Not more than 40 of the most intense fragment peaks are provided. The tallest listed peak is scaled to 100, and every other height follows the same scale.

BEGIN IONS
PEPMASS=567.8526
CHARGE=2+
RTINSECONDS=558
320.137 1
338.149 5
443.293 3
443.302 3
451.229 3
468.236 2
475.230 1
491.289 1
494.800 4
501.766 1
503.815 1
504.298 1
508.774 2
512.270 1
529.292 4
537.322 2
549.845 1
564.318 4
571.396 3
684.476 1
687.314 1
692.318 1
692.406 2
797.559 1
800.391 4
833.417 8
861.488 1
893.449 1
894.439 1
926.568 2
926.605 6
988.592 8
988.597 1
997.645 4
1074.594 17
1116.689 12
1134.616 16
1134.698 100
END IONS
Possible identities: {"HAELLKPAKK": "99%"}
Elemental formula: C52H91N15O13; Cleavages seen: 7 of 9; From protein: Conserved hypothetical cytosolic protein (CCNA_03401, A0A0H3CET9); Protein's organism: Caulobacter vibrioides; Order not shown by the fragments: P7-K9
Matched peaks:
443.29 y4
571.40 y5
684.48 y6
797.56 y7
926.61 y8
997.65 y9
338.15 b3
451.23 b4
564.32 b5
692.41 b6
988.59 b9
494.80 b9 2+
320.14 b3-H2O
1134.70 prec

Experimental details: The sample analysed here came from Caulobacter vibrioides NA1000. Caulobacter vibrioides strains with mutated or truncated PcoB (outer membrane copper transporter) and PcoA were compared by proteomics of periplasmic/outer membrane fractions. The study asks how the PcoB N-terminal domain affects PcoA and PcoB abundance and stability. The sample: strain: NA1000; medium: PYE. Protein cleavage by trypsin. Acquisition instrument: timsTOF Pro.